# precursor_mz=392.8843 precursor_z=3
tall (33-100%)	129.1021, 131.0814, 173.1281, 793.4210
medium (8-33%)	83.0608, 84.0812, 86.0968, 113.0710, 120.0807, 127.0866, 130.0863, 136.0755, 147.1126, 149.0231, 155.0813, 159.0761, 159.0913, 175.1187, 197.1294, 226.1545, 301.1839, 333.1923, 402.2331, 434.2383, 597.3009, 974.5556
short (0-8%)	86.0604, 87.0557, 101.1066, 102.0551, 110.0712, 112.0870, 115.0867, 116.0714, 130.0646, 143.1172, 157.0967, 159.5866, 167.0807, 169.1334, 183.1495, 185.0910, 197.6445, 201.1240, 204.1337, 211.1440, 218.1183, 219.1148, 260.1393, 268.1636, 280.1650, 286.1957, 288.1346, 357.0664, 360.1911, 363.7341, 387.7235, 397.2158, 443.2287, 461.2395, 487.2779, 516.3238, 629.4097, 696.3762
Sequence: ASPKPVYTWK
Estimated probability: 99%
Mods: none; Chemical formula: C57H85N13O14; Calculated mass: 1175.6339 Da; Share of listed intensity explained: 50%; Protein's organism: Homo sapiens; Measured neutral mass: 1175.631 Da
Peaks accounted for:
129.1021	y1-H2O
131.0814	a2
793.4210	y6
84.0812	immonium K-NH3
159.0761	b2
136.0755	immonium Y
147.1126	y1
333.1923	y2
159.0913	immonium W
597.3009	y4
130.0863	y1-NH3
434.2383	y3
360.1911	internal-PVY
461.2395	internal-PVYT
397.2158	y6++
101.1066	immonium K
696.3762	y5

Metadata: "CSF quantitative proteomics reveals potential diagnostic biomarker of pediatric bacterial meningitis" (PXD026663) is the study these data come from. Species of origin: Homo sapiens. Conditions of this sample: material: cerebrospinal fluid. The proteins underwent trypsin digestion. Data acquired on Q Exactive. Charge deconvolution was applied to those fragments whose charge was readable.